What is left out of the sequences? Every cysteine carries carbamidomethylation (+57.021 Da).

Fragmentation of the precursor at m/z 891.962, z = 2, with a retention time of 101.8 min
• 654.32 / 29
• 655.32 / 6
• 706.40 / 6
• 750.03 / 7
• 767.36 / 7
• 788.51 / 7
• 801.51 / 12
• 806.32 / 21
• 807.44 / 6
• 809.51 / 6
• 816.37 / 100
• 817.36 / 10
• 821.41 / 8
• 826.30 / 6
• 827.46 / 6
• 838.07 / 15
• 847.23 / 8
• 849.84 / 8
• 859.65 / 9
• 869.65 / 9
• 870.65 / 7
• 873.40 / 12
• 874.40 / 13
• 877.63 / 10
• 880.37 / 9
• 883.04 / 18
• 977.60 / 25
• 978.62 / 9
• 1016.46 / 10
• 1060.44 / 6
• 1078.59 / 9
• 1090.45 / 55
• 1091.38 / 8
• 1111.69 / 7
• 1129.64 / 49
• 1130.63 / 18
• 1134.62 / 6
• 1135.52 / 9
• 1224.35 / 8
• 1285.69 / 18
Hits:
1. FVTLEDTPLIGVTQSY [90%]
Calculated monoisotopic mass: 1781.9087 Da; Bonds covered: 6 of 15; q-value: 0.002; Source protein: Right origin-binding protein (rob, P0ACI1); Position in protein: 130-145
Interpreted peaks: y6 at 654.32 | y6 isotope at 655.32 | y7 at 767.36 | b7-H2O at 788.51 | b7 at 806.32 | b7 isotope at 807.44 | y8 at 880.37 | precursor-H2O++ at 883.04 | y9 at 977.60 | y9 isotope at 978.62 | b9 at 1016.46 | y10 at 1078.59 | b10-H2O at 1111.69 | b10 at 1129.64 | b10 isotope at 1130.63 | b12 at 1285.69

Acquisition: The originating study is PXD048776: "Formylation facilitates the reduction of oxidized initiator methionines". The sample analysed here came from Escherichia coli. Cleaved with trypsin. MS/MS fragmentation: CID. Fragment tolerance: 0.5 m/z.